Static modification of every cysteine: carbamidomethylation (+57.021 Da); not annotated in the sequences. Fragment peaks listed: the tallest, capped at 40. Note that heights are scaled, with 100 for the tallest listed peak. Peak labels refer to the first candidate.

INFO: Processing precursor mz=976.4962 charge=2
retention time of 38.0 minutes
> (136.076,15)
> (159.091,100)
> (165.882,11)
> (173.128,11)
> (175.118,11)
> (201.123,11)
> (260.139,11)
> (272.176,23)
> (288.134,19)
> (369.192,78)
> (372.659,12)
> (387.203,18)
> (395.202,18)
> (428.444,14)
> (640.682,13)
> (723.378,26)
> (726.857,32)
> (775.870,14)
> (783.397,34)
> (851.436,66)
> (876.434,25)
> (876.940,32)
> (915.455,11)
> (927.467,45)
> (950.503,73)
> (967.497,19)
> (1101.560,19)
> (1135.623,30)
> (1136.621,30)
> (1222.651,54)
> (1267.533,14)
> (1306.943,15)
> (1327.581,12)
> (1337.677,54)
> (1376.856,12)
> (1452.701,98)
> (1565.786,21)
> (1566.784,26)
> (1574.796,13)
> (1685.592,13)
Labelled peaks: 175.118 y1 | 395.202 y3 | 723.378 y6 | 851.436 y7 | 950.503 y8 | 1135.623 y10 | 1222.651 y11 | 1337.677 y12 | 1452.701 y13 | 726.857 y13^2+ | 1565.786 y14 | 783.397 y14^2+ | 876.434 y15^2+ | 201.123 b2 | 387.203 b3 | 1101.560 b10 | 369.192 b3-H2O | 173.128 a2 | 967.497 prec-H2O^2+ | 260.139 int. TW-CO | 288.134 int. TW | 136.076 imm(Y) | 159.091 imm(W) | 876.940 y15^2+ iso1 | 1136.621 y10 iso1 | 1566.784 y14 iso1
Best candidate: VTWIDDSGKVQTNLGYR (0.99)
Theoretical neutral mass: 1950.9799 Da; Error: -1.1 ppm; Share of listed intensity explained: 81%; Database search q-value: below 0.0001; Precursor neutral mass: 1950.978 Da; Residues the ladder does not order: V1-T2, G8-K9, T12-L14, G15-Y16

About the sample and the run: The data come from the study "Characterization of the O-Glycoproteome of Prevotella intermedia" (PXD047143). Sample origin: Prevotella intermedia ATCC 25611 = DSM 20706. Sample conditions: strain: ATCC 25611. Proteins were proteolysed with trypsin. The experiment used Orbitrap Fusion Lumos as its mass spectrometer.